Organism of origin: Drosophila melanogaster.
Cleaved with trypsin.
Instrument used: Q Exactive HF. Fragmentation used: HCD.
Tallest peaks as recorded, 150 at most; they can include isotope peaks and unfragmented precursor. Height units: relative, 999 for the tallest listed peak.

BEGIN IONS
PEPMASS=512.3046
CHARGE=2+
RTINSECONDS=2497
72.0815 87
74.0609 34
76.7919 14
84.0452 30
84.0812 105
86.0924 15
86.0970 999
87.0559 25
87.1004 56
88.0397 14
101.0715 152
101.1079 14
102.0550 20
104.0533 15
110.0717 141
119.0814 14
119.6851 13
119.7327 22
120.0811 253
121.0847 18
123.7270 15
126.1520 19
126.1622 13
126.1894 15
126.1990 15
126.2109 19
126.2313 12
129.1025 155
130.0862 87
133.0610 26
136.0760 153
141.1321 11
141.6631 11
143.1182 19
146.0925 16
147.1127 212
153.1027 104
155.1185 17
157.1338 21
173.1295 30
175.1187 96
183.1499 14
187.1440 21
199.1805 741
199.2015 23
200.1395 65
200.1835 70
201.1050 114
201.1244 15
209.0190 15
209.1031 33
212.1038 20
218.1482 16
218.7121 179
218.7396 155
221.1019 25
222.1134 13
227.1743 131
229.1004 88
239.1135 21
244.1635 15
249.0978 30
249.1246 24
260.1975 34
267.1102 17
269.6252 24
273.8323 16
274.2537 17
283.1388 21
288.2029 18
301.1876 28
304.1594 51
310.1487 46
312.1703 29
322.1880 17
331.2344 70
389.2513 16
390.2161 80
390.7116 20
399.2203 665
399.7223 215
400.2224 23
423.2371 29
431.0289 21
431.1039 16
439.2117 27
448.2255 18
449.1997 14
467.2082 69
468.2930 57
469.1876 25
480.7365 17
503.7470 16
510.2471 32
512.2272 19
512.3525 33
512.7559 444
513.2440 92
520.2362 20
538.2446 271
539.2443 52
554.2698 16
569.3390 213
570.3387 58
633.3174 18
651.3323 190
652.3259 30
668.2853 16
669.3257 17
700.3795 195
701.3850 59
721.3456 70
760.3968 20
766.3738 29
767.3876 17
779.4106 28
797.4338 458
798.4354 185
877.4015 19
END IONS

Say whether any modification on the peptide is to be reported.
No modifications to list.

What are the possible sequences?
LIPMTHAIK - 99%

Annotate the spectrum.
{"147.11": "y1 +K", "260.20": "y2 +I", "331.23": "y3 +A", "468.29": "y4 +H", "569.34": "y5 +T", "700.38": "y6 +M", "797.43": "y7 +P", "399.22": "y7^2", "227.17": "b2 +LI", "129.10": "y1-18", "130.09": "y1-17", "390.22": "y7-18^2", "390.71": "y7-17^2", "199.18": "a2", "201.11": "int(PM-28)", "209.10": "int(HA)", "221.10": "int(TH-18)", "229.10": "int(PM)", "239.11": "int(TH)", "310.15": "int(THA)", "322.19": "int(HAI)", "423.24": "int(THAI)", "467.21": "int(PMTH)", "538.24": "int(PMTHA)", "651.33": "int(PMTHAI)", "74.06": "immonium T", "84.08": "immonium K-17", "86.10": "immonium L/I", "101.11": "immonium K", "104.05": "immonium M", "110.07": "immonium H", "87.10": "immonium L/I M+1", "200.18": "a2 M+1", "399.72": "y7^2 M+1", "400.22": "y7^2 M+2", "539.24": "int(PMTHA) M+1", "570.34": "y5 M+1", "701.39": "y6 M+1", "798.44": "y7 M+1"}

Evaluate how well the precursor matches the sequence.
Error in ppm: 0.0 (calculated m/z 512.3046).

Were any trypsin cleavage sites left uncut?
No missed cleavages.

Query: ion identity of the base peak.
The ion at m/z 86.0970 is immonium L/I, corresponding to the immonium ion of leucine or isoleucine.